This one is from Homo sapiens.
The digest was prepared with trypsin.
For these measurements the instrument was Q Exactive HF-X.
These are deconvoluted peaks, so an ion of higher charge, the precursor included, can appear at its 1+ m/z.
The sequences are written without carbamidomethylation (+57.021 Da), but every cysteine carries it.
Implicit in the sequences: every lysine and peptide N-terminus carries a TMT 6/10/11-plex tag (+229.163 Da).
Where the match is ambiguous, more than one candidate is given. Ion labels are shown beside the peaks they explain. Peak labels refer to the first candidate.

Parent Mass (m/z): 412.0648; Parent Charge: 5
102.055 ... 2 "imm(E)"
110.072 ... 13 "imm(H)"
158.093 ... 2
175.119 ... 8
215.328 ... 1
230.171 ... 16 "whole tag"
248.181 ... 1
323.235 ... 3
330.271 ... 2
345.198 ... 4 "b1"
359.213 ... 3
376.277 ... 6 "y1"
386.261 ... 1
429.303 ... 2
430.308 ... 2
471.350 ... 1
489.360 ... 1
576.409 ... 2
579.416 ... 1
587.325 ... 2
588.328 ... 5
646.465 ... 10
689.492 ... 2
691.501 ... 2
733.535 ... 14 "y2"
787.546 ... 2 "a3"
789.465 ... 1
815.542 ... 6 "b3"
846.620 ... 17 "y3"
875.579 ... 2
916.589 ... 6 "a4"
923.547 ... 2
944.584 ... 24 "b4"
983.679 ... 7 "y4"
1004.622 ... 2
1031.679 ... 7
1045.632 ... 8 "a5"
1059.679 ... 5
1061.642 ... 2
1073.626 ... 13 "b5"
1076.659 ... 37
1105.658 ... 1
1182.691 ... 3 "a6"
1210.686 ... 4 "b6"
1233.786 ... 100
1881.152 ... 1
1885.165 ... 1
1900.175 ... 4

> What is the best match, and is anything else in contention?
- DLKEEHLKK [99%]

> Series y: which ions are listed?
y1, y2, y3 and y4.

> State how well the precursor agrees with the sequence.
The theoretical value, m/z 412.0645, yields a relative error of +0.6 ppm.

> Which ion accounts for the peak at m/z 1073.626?
The peak at m/z 1073.626 is the ion b5, which here means the first 5 residues (DLKEE), charge 1+.